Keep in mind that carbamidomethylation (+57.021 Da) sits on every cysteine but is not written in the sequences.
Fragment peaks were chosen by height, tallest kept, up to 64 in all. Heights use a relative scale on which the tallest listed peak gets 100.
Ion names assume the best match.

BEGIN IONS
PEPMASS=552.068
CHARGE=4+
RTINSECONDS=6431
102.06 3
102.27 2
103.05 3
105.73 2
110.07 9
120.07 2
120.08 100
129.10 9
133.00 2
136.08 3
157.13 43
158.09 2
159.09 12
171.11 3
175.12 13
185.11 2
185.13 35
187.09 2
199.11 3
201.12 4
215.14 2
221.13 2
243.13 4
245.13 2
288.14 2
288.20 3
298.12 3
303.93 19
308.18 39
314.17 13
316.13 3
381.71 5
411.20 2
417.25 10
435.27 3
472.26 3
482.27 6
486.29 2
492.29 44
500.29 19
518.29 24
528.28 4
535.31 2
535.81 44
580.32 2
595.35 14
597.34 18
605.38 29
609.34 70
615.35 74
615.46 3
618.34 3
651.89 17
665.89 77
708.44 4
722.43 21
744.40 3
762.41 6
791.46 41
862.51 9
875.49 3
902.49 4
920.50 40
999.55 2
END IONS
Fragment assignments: y1 175.12, y3 417.25, y4 518.29, y5 615.35, y5²⁺ 308.18, y6 762.41, y6²⁺ 381.71, y7 875.49, y12³⁺ 472.26, y16³⁺ 618.34, b4 482.27, b5 595.35, b8 862.51, b9²⁺ 500.29, b10²⁺ 535.81, b11²⁺ 609.34, b12²⁺ 665.89, b13²⁺ 722.43, y1-NH3 158.09, y5-H2O 597.34, y6-H2O 744.40, int(VA) 171.11, int(PT) 199.11, int(TI) 215.14, int(EL) 243.13, int(FP) 245.13, imm(E) 102.06, imm(H) 110.07, imm(F) 120.08
Interpretation: RVPELPVAHAFLLFPTIER
Confidence: 99%
Close rivals: none
Monoisotopic mass: 2204.2470 Da
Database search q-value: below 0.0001
Protein's organism: Mus musculus

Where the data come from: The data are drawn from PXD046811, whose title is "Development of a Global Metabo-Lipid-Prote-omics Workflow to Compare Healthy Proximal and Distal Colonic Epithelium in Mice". Species sampled: Mus musculus. Sample details: genotype: wild type; health: healthy. For digestion, trypsin was used. Measured on Q Exactive HF-X (HCD).